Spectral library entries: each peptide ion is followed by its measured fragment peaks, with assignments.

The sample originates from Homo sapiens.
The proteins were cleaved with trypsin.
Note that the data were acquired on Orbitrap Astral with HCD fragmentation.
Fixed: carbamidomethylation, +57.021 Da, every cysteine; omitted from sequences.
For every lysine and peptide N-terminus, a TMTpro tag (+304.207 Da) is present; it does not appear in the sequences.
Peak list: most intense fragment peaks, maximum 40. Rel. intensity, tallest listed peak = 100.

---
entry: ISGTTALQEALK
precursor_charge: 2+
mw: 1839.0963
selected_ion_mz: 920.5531
mass: [418.2984, 305.2148, 230.1689, 764.4756, 1005.6265, 644.3262, 635.4445, 835.4872, 1093.8096, 120.0801, 1422.8000, 911.5461, 995.5137, 642.8489, 564.4029, 856.5110, 1795.8257, 663.3990, 1684.9363, 1665.8115, 914.9436, 957.8238, 1556.7050, 451.3204, 233.1791, 905.0087, 136.0770, 390.3002, 925.7195, 1052.0609, 357.7497, 817.4729, 875.5225, 1145.4683, 1076.6490, 1026.6614, 854.4933, 602.8215, 1661.8741, 186.0744]
ab: [100, 78, 73, 69, 63, 62, 62, 56, 53, 46, 46, 44, 43, 39, 36, 34, 33, 32, 30, 27, 26, 26, 25, 25, 25, 24, 24, 24, 24, 23, 23, 22, 22, 22, 22, 22, 21, 20, 20, 19]
label: ["b1", "whole tag", null, "y4", "y6", null, "y3", "b6", null, null, "y11", "prec-H2O²⁺", null, null, "y2", null, null, "b4", null, null, null, null, null, "y1", null, null, null, "a1", null, null, null, "b6-H2O", "y5-NH3", null, "y7", null, null, null, null, null]
Confidence: 99%

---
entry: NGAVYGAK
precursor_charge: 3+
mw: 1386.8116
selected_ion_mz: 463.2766
mass: [419.2567, 136.0752, 451.3191, 646.3832, 532.3403, 562.3517, 579.3793, 305.2133, 244.1629, 504.3452, 742.4412, 281.1873, 618.3873, 809.4486, 374.2049, 647.3681, 391.2603, 281.6796, 230.1698, 233.0909, 119.0487, 110.0709, 181.0967, 388.2899, 292.1280, 346.1756, 405.2267, 450.3184, 629.3556, 561.3633, 233.1803, 194.6500, 490.3253, 261.0868, 375.1964, 418.2530, 292.6752, 250.1175, 781.4523, 549.3644]
ab: [100, 87, 84, 57, 39, 28, 28, 15, 13, 11, 9, 8, 8, 8, 7, 7, 6, 6, 6, 6, 6, 6, 5, 5, 5, 5, 5, 5, 5, 4, 3, 3, 3, 3, 3, 3, 3, 3, 3, 3]
label: ["b1", "immonium Y", "y1", "b4", null, "y3-NH3", "y3", "whole tag", null, "y2-H2O", "y4", null, "a4", "b5", null, null, "a1", "y3-NH3²⁺", null, null, null, null, null, null, "YGA internal", null, null, null, "b4-NH3", "y3-H2O", null, null, null, null, null, null, null, null, "a5", null]
Confidence: 95%

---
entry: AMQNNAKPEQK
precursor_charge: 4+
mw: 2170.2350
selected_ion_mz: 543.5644
mass: [683.8904, 305.2142, 376.2501, 507.2921, 388.2875, 451.3191, 926.5301, 805.4708, 635.3496, 227.1027, 925.5289, 323.2237, 692.4012, 924.5206, 579.3751, 524.3178, 929.5468, 230.1696, 749.3951, 348.2579, 403.2379, 656.3721, 734.3926, 467.7371, 110.0713, 736.3918, 688.9688, 597.5813, 199.1069, 459.2303, 863.4501, 619.3901, 508.3385, 928.5286, 683.3903, 688.5881, 423.7087, 708.3918, 601.0217, 232.1765]
ab: [100, 98, 89, 70, 68, 64, 53, 52, 51, 48, 45, 42, 40, 36, 35, 34, 32, 31, 30, 28, 27, 27, 26, 26, 25, 24, 23, 23, 22, 22, 22, 22, 22, 21, 21, 21, 20, 20, 20, 19]
label: ["b7²⁺", "whole tag", "b1", "b2", null, "y1", null, "y4", "b3", null, null, null, null, null, "y2", null, null, null, "b4", "a1", "y4²⁺", null, null, null, null, null, null, null, null, null, null, "y5²⁺", null, null, null, null, null, null, null, null]
Confidence: 99%

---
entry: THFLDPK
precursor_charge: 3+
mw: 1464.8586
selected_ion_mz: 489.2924
mass: [120.0804, 548.3716, 543.3193, 110.0709, 451.3190, 272.1634, 258.1650, 406.2611, 274.6899, 459.7527, 345.6959, 515.3243, 305.2131, 663.3978, 233.1650, 551.2803, 331.6983, 451.6070, 542.3175, 525.3074, 159.0915, 918.5017, 442.2740, 737.3580, 547.3647, 388.2361, 294.6918, 690.3888, 250.1493, 808.3925, 434.2565, 405.2631, 230.1689, 513.2474, 263.1573, 588.3781, 776.4826, 581.3233, 388.2851, 645.3943]
ab: [100, 71, 67, 52, 48, 44, 41, 34, 22, 22, 18, 17, 15, 13, 13, 9, 9, 8, 8, 8, 8, 7, 6, 6, 6, 6, 6, 6, 6, 5, 5, 5, 5, 4, 4, 4, 4, 4, 4, 4]
label: ["immonium F", "y2", "b2", "immonium H", "y1", "b2²⁺", null, "b1", "y2²⁺", "b5²⁺", "b3²⁺", "a2", "whole tag", "y3", null, null, null, null, null, "b2-H2O", null, "b5", null, null, null, null, null, "b3", null, null, null, null, null, "HFLD internal", "b2-H2O²⁺", null, "y4", null, null, null]
Confidence: 99%

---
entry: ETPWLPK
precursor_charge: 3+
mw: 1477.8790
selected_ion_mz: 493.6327
mass: [548.3716, 535.3039, 931.5211, 451.3198, 818.4346, 274.6890, 434.2567, 790.4395, 517.2930, 305.2145, 159.0911, 388.2862, 491.2784, 284.1382, 588.3329, 230.1687, 632.3603, 701.3807, 654.6586, 614.3491, 295.1702, 406.2604, 1327.7495, 775.4684, 507.3104, 661.4587, 256.1433, 802.4639, 1518.9045, 387.2195, 640.1148, 410.2344, 809.4678, 294.6683, 409.7241, 268.1567, 726.4103, 690.3849, 466.2639, 547.3760]
ab: [100, 49, 29, 28, 26, 24, 19, 15, 11, 7, 5, 5, 5, 4, 3, 3, 3, 3, 3, 3, 3, 3, 2, 2, 2, 2, 2, 2, 2, 2, 2, 2, 2, 2, 2, 2, 2, 2, 2, 2]
label: ["y2", "b2", "b5", "y1", "b4", "y2²⁺", "b1", "a4", "b2-H2O", "whole tag", "immonium W", null, null, "PW internal", null, null, "b3", null, null, "b3-H2O", null, "a1", null, null, "a2", "y3", "PW-CO internal", null, null, null, null, null, null, null, null, null, null, null, null, null]
Confidence: 99%